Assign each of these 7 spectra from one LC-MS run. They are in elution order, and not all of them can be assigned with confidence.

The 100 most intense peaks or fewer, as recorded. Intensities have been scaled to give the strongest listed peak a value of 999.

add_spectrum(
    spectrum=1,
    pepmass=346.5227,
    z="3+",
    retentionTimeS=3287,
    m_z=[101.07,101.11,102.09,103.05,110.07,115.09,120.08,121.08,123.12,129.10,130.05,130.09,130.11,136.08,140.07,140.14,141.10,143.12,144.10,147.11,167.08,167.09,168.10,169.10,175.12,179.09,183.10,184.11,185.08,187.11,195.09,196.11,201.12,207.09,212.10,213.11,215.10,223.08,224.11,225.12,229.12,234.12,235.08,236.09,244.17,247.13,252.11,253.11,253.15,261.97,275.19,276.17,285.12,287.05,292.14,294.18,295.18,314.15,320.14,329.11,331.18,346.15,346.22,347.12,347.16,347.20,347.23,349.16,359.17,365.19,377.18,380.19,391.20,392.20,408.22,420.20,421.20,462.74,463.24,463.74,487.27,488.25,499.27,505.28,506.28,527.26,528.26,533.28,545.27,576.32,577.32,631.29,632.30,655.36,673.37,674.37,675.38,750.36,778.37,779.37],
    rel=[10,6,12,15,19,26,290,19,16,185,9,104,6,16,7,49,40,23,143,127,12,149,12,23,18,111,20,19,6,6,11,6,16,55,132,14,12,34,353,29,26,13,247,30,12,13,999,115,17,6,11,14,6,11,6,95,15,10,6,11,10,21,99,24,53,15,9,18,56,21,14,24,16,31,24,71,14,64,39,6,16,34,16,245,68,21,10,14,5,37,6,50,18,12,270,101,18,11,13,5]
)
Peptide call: IGH[+57.0215]PAPNFK
Estimated probability: 65%
Other candidates: [+57.0215]-IGHPAPNFK, 10%
Too few site-determining ions to place the modification firmly.
What each peak is (first sequence):
101.11,immonium K
110.07,immonium H
120.08,immonium F
121.08,immonium F iso1
129.10,y1-18
130.09,y1-17
130.11,y1-18 iso1
143.12,a2
147.11,y1
183.10,b3^2
276.17,y2-18
294.18,y2
295.18,y2 iso1
349.16,int GH[+57.0215]P
359.17,int PNF
365.19,b3
380.19,int PAPN
391.20,y3-17
408.22,y3
420.20,int GH[+57.0215]PA
421.20,int GH[+57.0215]PA iso1
462.74,y8^2
463.24,y8^2 iso1
463.74,y8^2 iso2
487.27,y4-18
488.25,y4-17
505.28,y4
506.28,y4 iso1
527.26,int PAPNF
528.26,int PAPNF iso1
533.28,b5
576.32,y5
577.32,y5 iso1
673.37,y6
674.37,y6 iso1
675.38,y6 iso2

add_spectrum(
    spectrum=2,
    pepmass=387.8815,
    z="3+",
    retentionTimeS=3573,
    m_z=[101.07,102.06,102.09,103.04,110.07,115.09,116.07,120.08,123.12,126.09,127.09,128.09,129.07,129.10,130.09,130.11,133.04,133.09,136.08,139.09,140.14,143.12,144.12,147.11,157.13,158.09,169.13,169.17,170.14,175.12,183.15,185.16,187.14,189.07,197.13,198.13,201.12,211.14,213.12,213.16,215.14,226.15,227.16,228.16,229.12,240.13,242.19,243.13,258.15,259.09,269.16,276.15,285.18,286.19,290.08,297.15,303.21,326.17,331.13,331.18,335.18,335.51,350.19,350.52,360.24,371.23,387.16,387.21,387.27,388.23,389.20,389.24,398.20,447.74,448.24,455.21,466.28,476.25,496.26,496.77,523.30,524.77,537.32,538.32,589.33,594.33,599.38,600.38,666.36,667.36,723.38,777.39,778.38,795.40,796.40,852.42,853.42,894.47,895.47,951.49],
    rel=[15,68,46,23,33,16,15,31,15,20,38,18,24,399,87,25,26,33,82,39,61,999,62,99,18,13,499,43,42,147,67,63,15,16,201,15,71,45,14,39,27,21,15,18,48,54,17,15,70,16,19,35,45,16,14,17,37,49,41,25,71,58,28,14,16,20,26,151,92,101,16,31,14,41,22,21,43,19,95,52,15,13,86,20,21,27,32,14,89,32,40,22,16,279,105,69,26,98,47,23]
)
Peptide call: [+57.0215]-LPVEEAYKR
Estimated probability: 40%
What each peak is:
102.06,immonium E
136.08,immonium Y
143.12,a1
144.12,a1 iso1
158.09,y1-17
175.12,y1
269.16,y4^2
286.19,y2-17
303.21,y2
326.17,int PVE
331.18,y8^3
398.20,y6^2
447.74,y7^2
448.24,y7^2 iso1
455.21,int PVEE
466.28,y3
496.26,y8^2
496.77,y8^2 iso1
537.32,y4
538.32,y4 iso1
666.36,y5
667.36,y5 iso1
777.39,y6-18
778.38,y6-18 iso1
795.40,y6
796.40,y6 iso1
894.47,y7
895.47,y7 iso1

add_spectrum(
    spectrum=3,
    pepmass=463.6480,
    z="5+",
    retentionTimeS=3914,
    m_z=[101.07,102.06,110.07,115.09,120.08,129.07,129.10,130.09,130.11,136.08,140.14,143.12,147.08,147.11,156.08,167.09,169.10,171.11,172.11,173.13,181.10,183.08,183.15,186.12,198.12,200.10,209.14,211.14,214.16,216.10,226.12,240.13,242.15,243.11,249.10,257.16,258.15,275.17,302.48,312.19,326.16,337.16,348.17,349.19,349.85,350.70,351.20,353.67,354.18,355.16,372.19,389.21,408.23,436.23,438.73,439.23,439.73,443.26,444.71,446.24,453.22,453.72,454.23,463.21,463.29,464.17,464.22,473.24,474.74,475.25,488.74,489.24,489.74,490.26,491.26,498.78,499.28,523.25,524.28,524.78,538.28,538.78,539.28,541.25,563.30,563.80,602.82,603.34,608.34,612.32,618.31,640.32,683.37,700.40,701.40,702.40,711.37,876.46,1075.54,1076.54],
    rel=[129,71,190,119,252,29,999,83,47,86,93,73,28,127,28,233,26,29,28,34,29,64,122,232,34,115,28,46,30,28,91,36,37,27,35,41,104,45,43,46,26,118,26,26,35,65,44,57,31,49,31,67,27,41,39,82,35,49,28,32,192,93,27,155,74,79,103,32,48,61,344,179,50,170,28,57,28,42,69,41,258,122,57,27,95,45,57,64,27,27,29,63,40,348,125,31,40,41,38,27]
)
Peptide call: AQHVFQH[+57.0215]AVPQEGKPITNQK
Estimated probability: 70%
What each peak is:
101.07,immonium Q
102.06,immonium E
110.07,immonium H
120.08,immonium F
129.10,y1-18
130.09,y1-17
130.11,y1-18 iso1
143.12,int AV-28
147.11,y1
171.11,int AV
172.11,a2
183.08,b2-17
183.15,int PI-28
186.12,int GK
198.12,int PQ-28
200.10,b2
211.14,int PI
216.10,int TN
226.12,int PQ
243.11,int NQ
257.16,y2-18
258.15,y2-17
275.17,y2
302.48,b7^3
312.19,int PIT
326.16,b8^3
337.16,b3
350.70,y6^2
351.20,y6^2 iso1
355.16,int PQE
372.19,y3-17
389.21,y3
436.23,b4
443.26,y8^2
444.71,b7-17^2
453.22,b7^2
453.72,b7^2 iso1
454.23,b7^2 iso2
473.24,y4-17
488.74,b8^2
489.24,b8^2 iso1
489.74,b8^2 iso2
490.26,y4
491.26,y4 iso1
498.78,y9-18^2
499.28,y9-18^2 iso1
538.28,b9^2
538.78,b9^2 iso1
539.28,b9^2 iso2
541.25,int FQH[+57.0215]A
563.30,y10-17^2
563.80,y10-17^2 iso1
683.37,y6-17
700.40,y6
701.40,y6 iso1
702.40,y6 iso2
1075.54,b9
1076.54,b9 iso1

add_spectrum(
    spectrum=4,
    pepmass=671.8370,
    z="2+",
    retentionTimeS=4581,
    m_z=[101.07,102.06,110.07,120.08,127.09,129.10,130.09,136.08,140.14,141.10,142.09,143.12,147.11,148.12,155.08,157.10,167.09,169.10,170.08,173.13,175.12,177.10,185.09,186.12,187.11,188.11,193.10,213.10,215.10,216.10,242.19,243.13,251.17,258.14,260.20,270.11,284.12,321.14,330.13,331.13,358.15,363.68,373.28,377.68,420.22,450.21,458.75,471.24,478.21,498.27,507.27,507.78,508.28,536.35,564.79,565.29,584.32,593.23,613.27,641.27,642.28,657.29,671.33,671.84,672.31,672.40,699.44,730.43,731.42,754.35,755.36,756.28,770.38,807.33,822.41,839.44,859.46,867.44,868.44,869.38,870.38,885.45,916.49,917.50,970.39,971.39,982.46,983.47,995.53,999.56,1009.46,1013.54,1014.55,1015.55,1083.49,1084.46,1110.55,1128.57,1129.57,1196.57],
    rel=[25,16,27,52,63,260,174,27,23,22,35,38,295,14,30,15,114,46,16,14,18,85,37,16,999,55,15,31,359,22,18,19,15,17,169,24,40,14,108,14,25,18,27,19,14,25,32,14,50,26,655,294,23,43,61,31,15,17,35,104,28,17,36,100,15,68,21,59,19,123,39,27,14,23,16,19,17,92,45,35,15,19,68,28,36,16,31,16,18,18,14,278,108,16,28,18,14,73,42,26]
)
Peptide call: DVDPGEH[+57.0215]YILK
Estimated probability: 75%
What each peak is:
102.06,immonium E
110.07,immonium H
127.09,int PG-28
129.10,y1-18
130.09,y1-17
136.08,immonium Y
147.11,y1
148.12,y1 iso1
155.08,int PG
187.11,a2
188.11,a2 iso1
215.10,b2
216.10,b2 iso1
242.19,y2-18
260.20,y2
270.11,int DPG
284.12,int PGE
330.13,b3
331.13,b3 iso1
358.15,int H[+57.0215]Y
373.28,y3
458.75,y7^2
471.24,int H[+57.0215]YI
478.21,int PGEH[+57.0215]
498.27,y8-18^2
507.27,y8^2
507.78,y8^2 iso1
508.28,y8^2 iso2
536.35,y4
564.79,y9^2
565.29,y9^2 iso1
584.32,int H[+57.0215]YIL
641.27,int PGEH[+57.0215]Y
642.28,int PGEH[+57.0215]Y iso1
671.84,precursor^2
730.43,y5
731.42,y5 iso1
754.35,int PGEH[+57.0215]YI
755.36,int PGEH[+57.0215]YI iso1
807.33,b7
859.46,y6
916.49,y7
917.50,y7 iso1
970.39,b8
971.39,b8 iso1
995.53,y8-18
1013.54,y8
1014.55,y8 iso1
1015.55,y8 iso2
1083.49,b9
1110.55,y9-18
1128.57,y9
1129.57,y9 iso1
1196.57,b10

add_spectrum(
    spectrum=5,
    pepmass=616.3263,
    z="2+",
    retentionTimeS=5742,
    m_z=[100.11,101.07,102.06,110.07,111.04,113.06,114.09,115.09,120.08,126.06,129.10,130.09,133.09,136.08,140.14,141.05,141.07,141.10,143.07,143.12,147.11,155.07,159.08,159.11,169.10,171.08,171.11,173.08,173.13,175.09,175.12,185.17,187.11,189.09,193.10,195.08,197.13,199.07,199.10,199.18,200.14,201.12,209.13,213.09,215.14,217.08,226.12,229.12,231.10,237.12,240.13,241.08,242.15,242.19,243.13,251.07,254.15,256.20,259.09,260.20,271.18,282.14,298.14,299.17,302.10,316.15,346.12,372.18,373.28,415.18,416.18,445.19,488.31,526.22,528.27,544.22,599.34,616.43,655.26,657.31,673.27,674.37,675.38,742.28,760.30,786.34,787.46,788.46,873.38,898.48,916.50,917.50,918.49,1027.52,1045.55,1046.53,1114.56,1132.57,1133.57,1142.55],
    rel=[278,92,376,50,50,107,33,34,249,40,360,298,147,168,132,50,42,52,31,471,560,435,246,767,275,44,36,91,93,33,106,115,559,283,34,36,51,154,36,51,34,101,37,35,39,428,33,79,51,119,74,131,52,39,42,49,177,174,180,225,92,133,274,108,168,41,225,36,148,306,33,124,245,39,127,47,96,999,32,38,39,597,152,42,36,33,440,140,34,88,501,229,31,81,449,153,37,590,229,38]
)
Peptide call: VSEEIE[+57.0215]DIIK
Estimated probability: 75%
What each peak is:
102.06,immonium E
129.10,y1-18
130.09,y1-17
147.11,y1
159.11,a2
169.10,b2-18
187.11,b2
189.09,int SE-28
199.07,int SE-18
201.12,int DI-28
215.14,int EI-28
217.08,int SE
229.12,int DI
231.10,int EE-28
241.08,int EE-18
242.19,y2-18
243.13,int EI
259.09,int EE
260.20,y2
298.14,b3-18
302.10,int E[+57.0215]D
316.15,b3
346.12,int SEE
372.18,int EEI
373.28,y3
415.18,int IE[+57.0215]D
416.18,int IE[+57.0215]D iso1
445.19,b4
488.31,y4
528.27,int IE[+57.0215]DI
544.22,int EIE[+57.0215]D
674.37,y5
675.38,y5 iso1
787.46,y6
898.48,y7-18
916.50,y7
917.50,y7 iso1
1045.55,y8
1114.56,y9-18
1132.57,y9
1133.57,y9 iso1

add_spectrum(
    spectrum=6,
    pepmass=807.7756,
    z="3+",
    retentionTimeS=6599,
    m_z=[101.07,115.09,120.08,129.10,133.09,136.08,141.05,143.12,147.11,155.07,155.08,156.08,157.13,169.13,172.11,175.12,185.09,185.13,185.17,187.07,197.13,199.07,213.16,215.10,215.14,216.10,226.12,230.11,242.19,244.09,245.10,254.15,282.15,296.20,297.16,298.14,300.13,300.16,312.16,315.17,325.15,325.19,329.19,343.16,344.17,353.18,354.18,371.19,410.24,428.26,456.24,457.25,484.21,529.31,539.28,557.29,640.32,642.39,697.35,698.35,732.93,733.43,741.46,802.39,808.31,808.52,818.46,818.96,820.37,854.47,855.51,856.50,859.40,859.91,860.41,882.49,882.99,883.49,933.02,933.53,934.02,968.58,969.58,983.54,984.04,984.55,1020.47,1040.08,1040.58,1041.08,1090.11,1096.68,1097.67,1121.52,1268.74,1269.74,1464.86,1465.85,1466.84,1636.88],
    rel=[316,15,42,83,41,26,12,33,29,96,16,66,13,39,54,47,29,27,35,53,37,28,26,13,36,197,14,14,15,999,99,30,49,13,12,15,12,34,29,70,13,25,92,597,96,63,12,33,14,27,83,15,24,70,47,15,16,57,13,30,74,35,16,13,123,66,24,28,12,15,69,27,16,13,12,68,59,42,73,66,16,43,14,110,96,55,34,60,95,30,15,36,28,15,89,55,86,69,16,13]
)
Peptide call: [+57.0215]-ADVLTTGAGNPVGDKLNVITVGPR
Estimated probability: 75%
What each peak is:
101.07,a1
155.08,int GP
169.13,int PV-28
175.12,y1
185.17,int VL-28
197.13,int PV
213.16,int VL
215.10,int DV
215.14,int LT
216.10,a2
230.11,int TGA
242.19,int KL
244.09,b2
245.10,b2 iso1
254.15,int PVG
312.16,y3-17
315.17,a3
325.15,b3-18
329.19,y3
343.16,b3
344.17,b3 iso1
428.26,y4
456.24,b4
457.25,b4 iso1
529.31,y5
539.28,b5-18
557.29,b5
640.32,b6-18
642.39,y6
697.35,b7-18
732.93,y14^2
741.46,y7
818.46,y16^2
818.96,y16^2 iso1
855.51,y8
882.49,y18^2
882.99,y18^2 iso1
883.49,y18^2 iso2
933.02,y19^2
968.58,y9
969.58,y9 iso1
983.54,y20^2
984.04,y20^2 iso1
984.55,y20^2 iso2
1040.08,y21^2
1040.58,y21^2 iso1
1041.08,y21^2 iso2
1096.68,y10
1097.67,y10 iso1
1268.74,y12
1269.74,y12 iso1
1464.86,y14

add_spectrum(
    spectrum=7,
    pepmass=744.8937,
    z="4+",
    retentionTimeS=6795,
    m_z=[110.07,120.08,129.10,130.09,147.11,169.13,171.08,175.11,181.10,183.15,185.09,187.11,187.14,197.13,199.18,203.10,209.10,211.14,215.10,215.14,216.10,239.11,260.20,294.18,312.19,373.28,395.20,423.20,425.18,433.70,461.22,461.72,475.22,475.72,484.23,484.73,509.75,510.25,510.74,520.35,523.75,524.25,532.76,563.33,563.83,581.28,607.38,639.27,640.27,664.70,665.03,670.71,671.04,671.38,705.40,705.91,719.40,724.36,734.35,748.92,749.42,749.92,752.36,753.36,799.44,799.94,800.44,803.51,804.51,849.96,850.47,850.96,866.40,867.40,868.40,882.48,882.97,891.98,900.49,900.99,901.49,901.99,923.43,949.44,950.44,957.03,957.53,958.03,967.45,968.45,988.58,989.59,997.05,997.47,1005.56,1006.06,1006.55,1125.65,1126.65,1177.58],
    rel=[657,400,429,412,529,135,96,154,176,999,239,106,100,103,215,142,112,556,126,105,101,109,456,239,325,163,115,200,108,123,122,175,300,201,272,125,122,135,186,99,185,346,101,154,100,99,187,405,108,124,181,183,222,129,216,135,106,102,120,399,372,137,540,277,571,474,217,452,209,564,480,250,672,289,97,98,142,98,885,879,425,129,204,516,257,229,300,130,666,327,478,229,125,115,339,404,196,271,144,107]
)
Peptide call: VDAHTDINTPLTTTSGNLHGQPVSFLLK
Estimated probability: 99%
Calculated monoisotopic mass: 2975.5352 Da; From protein: Arginase-1 (ARG1, P05089); Peptide ends: one end was not made by the enzyme
What each peak is:
110.07,immonium H
120.08,immonium F
129.10,y1-18
130.09,y1-17
147.11,y1
169.13,int PV-28
175.11,int TT-28
183.15,int PL-28
185.09,int TT-18
187.11,a2
187.14,y3^2
197.13,int PV
203.10,int TT
209.10,int AH
211.14,int PL
215.10,b2
215.14,int LT
216.10,int NT
239.11,int HT
260.20,y2
294.18,int TPL-18
312.19,int TPL
373.28,y3
395.20,a4
423.20,b4
425.18,int DAHT
433.70,b8^2
475.22,b9-18^2
475.72,b9-18^2 iso1
484.23,b9^2
484.73,b9^2 iso1
520.35,y4
523.75,b10-18^2
524.25,b5
532.76,b10^2
563.33,y10^2
563.83,y10^2 iso1
607.38,y5
639.27,b6
640.27,b6 iso1
670.71,y19^3
671.04,y19^3 iso1
671.38,y19^3 iso2
705.40,y13^2
705.91,y13^2 iso1
724.36,a7
734.35,b7-18
748.92,y14^2
749.42,y14^2 iso1
749.92,y14^2 iso2
752.36,b7
753.36,b7 iso1
799.44,y15^2
799.94,y15^2 iso1
800.44,y15^2 iso2
803.51,y7
804.51,y7 iso1
849.96,y16^2
850.47,y16^2 iso1
866.40,b8
867.40,b8 iso1
868.40,b8 iso2
900.49,y17^2
900.99,y17^2 iso1
901.49,y17^2 iso2
901.99,y17^2 iso3
949.44,b9-18
950.44,b9-18 iso1
957.03,y18^2
957.53,y18^2 iso1
958.03,y18^2 iso2
967.45,b9
968.45,b9 iso1
988.58,y9
989.59,y9 iso1
997.05,y19-17^2
1005.56,y19^2
1006.06,y19^2 iso1
1006.55,y19^2 iso2
1125.65,y10
1126.65,y10 iso1
1177.58,b11

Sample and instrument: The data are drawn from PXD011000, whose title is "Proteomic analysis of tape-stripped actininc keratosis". Organism of origin: Homo sapiens. Tape-stripped stratum corneum; RapiGest extraction with sonication and heating, TCEP reduction, iodoacetamide alkylation, trypsin digestion, Oasis HLB desalting; label-free LC-MS/MS on Q Exactive. Experimental condition: material: skin stratum corneum (tape strip); clinical group: actinic keratosis lesion. The proteins had been digested by trypsin. Tandem mass spectra were obtained on Q Exactive by means of HCD fragmentation.